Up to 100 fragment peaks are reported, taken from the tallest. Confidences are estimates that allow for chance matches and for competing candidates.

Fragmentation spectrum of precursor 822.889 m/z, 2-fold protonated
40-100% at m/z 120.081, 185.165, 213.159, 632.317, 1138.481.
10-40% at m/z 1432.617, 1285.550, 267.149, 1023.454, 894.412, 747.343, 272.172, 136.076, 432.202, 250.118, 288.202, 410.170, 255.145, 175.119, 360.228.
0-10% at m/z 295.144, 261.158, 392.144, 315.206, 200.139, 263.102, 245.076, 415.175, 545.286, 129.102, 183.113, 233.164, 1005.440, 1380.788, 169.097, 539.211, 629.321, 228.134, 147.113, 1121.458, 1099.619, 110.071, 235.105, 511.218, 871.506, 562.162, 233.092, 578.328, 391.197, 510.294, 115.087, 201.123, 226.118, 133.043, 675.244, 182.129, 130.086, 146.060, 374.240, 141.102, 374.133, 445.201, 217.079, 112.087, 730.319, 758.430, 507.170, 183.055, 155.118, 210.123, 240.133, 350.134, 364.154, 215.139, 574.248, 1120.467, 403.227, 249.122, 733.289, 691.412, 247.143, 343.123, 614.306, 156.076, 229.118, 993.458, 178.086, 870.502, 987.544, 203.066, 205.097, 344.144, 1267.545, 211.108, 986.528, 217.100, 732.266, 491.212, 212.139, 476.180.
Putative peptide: VIFFDEFDSLC[+57.0215]PR (prob. 0.99)
Theoretical neutral mass: 1643.7654 Da; Intensity explained: 81%; Bonds covered: 11 of 12; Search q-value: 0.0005
Peak identities:
112.087  immonium R-NH3
120.081  immonium F
133.043  immonium C(cam)
175.119  y1
183.113  int. SL-H2O
185.165  a2
201.123  int. SL
203.066  int. DS
213.159  b2
233.164  int. IF-CO
245.076  int. DE
255.145  y2-NH3
261.158  int. IF
263.102  int. FD
267.149  int. FF-CO
272.172  y2
295.144  int. FF
350.134  int. FDS
360.228  b3
374.133  int. FDE-H2O
392.144  int. FDE
410.170  int. FFD
415.175  y3-NH3
432.202  y3
476.180  int. DSLC[+57.0215]
507.170  int. DEFD
539.211  int. FFDE
545.286  y4
614.306  y5-H2O
632.317  y5
730.319  y6-NH3
747.343  y6
894.412  y7
1005.440  y8-H2O
1023.454  y8
1120.467  y9-H2O
1121.458  y9-NH3
1138.481  y9
1267.545  y10-H2O
1285.550  y10
1432.617  y11

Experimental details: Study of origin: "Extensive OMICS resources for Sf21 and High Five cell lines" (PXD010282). Organisms in this study: Spodoptera frugiperda and Trichoplusia ni. Conditions of this sample: strain: Sf21; material: cells; extract: tryptic peptides, high pH reversed-phase prefractionated; method: MaxQuant Andromeda peak list, HCD FTMS. For digestion, trypsin was used. Multiply charged fragments may be listed at their singly charged m/z, since the data were charge-deconvoluted.